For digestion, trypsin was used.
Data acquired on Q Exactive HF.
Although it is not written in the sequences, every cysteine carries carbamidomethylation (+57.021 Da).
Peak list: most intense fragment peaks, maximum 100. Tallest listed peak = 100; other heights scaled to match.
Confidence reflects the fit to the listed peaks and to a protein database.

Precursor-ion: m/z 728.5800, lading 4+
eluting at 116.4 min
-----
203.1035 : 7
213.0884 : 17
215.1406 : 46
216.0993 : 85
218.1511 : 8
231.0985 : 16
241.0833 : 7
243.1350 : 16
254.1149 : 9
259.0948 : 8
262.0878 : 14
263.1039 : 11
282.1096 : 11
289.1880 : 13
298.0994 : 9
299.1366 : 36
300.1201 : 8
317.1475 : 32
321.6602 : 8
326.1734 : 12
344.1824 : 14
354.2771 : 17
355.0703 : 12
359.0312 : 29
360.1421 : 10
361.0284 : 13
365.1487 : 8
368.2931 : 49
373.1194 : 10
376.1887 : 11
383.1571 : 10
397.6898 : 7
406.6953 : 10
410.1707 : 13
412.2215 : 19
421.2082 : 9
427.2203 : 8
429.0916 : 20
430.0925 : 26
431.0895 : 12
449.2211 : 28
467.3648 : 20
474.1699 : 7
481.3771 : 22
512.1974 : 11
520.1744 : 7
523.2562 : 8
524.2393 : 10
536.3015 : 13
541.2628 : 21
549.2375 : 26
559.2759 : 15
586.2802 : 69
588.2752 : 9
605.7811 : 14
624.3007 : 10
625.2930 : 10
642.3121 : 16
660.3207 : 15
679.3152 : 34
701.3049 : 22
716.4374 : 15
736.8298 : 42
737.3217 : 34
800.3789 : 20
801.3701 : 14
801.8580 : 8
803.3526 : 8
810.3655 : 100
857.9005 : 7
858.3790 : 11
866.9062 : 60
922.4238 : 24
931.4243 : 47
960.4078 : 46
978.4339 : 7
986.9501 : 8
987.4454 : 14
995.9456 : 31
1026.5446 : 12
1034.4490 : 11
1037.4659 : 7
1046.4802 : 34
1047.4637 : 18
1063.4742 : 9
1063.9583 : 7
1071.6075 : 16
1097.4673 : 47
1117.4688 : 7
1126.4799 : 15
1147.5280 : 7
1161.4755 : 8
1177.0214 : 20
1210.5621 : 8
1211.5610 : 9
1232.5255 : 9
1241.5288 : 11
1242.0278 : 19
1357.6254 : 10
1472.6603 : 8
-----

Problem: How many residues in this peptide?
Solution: Residue count: 24.

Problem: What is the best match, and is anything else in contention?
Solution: SQTLETCTEELFDFLHCVDHCAAK - 0.99

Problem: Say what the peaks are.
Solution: {"203.1035": "int(ET-28)", "213.0884": "int(ET-18)", "215.1406": "int(TL)", "216.0993": "b(2)", "218.1511": "y(2)", "231.0985": "int(ET)", "241.0833": "int(EE-18)", "243.1350": "int(LE)", "259.0948": "int(EE)", "262.0878": "int(TC)", "263.1039": "int(FD)", "289.1880": "y(3)", "298.0994": "int(HC)", "299.1366": "b(3)-18", "300.1201": "b(3)-17", "317.1475": "b(3)", "326.1734": "int(TLE-18)", "344.1824": "int(TLE)", "360.1421": "int(TEE)", "376.1887": "int(LFD)", "410.1707": "int(FDF)", "412.2215": "b(4)-18", "449.2211": "y(4)", "512.1974": "int(HCVD)", "520.1744": "int(CTEE)", "523.2562": "int(LFDF)", "541.2628": "b(5)-18", "549.2375": "y(9)^2", "559.2759": "b(5)", "586.2802": "y(5)", "605.7811": "y(10)^2", "642.3121": "b(6)-18", "660.3207": "b(6)", "679.3152": "y(11)^2", "701.3049": "y(6)", "736.8298": "y(12)^2", "800.3789": "y(7)", "801.8580": "y(13)-17^2", "810.3655": "y(13)^2", "857.9005": "y(14)-18^2", "866.9062": "y(14)^2", "922.4238": "y(15)-18^2", "931.4243": "y(15)^2", "960.4078": "y(8)", "986.9501": "y(16)-18^2", "987.4454": "y(16)-17^2", "995.9456": "y(16)^2", "1037.4659": "y(17)-18^2", "1046.4802": "y(17)^2", "1047.4637": "b(17)-18^2", "1097.4673": "y(9)", "1126.4799": "y(18)^2", "1161.4755": "b(10)-18", "1177.0214": "y(19)^2", "1210.5621": "y(10)", "1211.5610": "y(10) 13C", "1232.5255": "y(20)-18^2", "1241.5288": "y(20)^2", "1242.0278": "y(20)^2 13C", "1357.6254": "y(11)", "1472.6603": "y(12)"}

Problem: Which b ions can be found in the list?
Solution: b2, b3, b5 and b6.

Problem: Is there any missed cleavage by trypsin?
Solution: It has none.

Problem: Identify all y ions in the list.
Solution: y2, y3, y4, y5, y6, y7, y8, y9, y10, y11, y12, y13, y14, y15, y16, y17, y18, y19 and y20.

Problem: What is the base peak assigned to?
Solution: m/z 810.3655 is assigned as y(13)^2, that is, the last 13 residues (FDFLHCVDHCAAK), charge 2+.